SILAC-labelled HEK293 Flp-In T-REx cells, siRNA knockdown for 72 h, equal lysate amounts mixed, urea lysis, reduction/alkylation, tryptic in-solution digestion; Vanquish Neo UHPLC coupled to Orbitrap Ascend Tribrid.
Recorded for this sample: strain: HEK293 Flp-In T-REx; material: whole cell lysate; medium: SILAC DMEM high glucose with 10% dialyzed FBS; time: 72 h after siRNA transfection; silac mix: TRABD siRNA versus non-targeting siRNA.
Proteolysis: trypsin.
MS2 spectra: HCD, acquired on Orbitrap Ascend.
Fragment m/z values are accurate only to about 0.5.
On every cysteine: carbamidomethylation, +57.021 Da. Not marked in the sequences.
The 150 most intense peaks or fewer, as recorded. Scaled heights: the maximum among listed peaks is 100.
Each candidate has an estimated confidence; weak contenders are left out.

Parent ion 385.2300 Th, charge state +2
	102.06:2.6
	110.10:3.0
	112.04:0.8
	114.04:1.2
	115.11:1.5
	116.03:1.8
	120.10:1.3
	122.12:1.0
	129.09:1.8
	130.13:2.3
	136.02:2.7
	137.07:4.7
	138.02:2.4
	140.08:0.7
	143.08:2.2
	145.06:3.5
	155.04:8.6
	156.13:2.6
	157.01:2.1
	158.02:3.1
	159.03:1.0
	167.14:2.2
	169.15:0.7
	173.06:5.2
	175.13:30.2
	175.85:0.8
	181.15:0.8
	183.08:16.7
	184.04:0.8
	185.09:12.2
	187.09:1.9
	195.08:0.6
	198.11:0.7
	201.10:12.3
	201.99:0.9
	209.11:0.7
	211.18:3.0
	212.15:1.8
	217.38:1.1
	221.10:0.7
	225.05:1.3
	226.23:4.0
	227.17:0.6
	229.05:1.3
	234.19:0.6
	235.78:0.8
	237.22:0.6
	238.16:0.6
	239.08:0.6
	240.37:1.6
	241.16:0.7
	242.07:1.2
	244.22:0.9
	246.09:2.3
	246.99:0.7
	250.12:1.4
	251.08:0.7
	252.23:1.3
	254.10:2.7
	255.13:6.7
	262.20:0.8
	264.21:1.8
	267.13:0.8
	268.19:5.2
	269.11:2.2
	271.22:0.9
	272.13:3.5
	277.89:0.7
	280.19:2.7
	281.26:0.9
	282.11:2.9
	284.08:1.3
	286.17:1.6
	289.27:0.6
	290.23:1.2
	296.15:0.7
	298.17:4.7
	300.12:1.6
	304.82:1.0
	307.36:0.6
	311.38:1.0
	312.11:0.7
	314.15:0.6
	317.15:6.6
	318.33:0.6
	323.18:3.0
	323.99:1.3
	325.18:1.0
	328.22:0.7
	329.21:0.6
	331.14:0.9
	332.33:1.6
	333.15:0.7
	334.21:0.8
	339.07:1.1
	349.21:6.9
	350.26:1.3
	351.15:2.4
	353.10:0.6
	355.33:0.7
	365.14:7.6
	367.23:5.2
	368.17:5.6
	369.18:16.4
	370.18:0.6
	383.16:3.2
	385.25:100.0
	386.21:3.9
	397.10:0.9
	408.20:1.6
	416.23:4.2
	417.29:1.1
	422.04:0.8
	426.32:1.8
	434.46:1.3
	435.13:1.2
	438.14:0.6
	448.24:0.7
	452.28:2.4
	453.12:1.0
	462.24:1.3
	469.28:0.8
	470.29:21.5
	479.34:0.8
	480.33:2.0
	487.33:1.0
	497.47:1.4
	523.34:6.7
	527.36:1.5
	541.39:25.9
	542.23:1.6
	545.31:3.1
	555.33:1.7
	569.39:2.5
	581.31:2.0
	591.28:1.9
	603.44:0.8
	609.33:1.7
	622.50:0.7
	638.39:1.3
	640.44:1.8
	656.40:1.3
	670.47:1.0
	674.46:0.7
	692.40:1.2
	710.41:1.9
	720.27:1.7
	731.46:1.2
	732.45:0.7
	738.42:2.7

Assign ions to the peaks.
ion	m/z
y1	155.04
y2	268.19
y3	369.18
y4	470.29
y5	569.39
y6	640.44
b2	201.10
b3	300.12
y1-H2O	137.07
b2-H2O	183.08
b3-H2O	282.11
b4-H2O	383.16
a1	102.06
a2	173.06
a3	272.13
y3 isotope	370.18

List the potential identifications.
* EAVTTLK[+8.0142]	near certain, 99%

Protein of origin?
Leucine-rich PPR motif-containing protein, mitochondrial (LRPPRC, P42704), residues 1122 to 1128.

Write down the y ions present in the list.
y1, y2, y3, y4, y5 and y6.

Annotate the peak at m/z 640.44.
The peak at m/z 640.44 belongs to y6, i.e. the last 6 residues (AVTTLK), charge 1+.